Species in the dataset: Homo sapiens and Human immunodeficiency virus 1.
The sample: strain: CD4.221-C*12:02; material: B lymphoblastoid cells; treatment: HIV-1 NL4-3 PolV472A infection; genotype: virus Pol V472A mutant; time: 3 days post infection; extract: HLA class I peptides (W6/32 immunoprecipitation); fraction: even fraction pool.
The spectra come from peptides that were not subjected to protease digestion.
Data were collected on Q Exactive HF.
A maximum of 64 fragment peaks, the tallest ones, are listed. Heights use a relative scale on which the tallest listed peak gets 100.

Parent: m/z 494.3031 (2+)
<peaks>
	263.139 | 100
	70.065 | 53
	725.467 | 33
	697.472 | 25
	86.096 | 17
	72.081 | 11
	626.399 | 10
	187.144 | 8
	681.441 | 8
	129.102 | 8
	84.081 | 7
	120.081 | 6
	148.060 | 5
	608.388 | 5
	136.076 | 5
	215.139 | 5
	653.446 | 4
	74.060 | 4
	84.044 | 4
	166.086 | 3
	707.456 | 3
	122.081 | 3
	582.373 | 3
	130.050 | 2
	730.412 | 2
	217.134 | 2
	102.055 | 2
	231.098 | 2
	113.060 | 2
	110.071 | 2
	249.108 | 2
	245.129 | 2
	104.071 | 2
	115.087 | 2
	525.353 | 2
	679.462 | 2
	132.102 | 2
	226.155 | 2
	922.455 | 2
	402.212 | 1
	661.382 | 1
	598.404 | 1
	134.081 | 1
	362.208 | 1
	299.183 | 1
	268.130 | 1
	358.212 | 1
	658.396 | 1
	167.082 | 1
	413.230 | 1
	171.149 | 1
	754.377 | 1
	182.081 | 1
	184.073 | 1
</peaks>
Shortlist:
* AARLLTVPF	firm
Modifications: none
Chemical formula: C47H78N12O11
Cleavages seen: 5 of 8
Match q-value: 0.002
From protein: 6-phosphogluconolactonase (PGLS, O95336)
Location: 244-252
Measured neutral mass: 986.592 Da
Marked peaks:
70.07 immonium P
72.08 immonium V
74.06 immonium T
86.10 immonium L/I
115.09 a2
120.08 immonium F
166.09 y1
187.14 int LT-CO
215.14 int LT
245.13 y2-H2O
263.14 y2
299.18 b3
362.21 y3
525.35 b5
598.40 a6
608.39 b6-H2O
626.40 b6
697.47 a7
707.46 b7-H2O
725.47 b7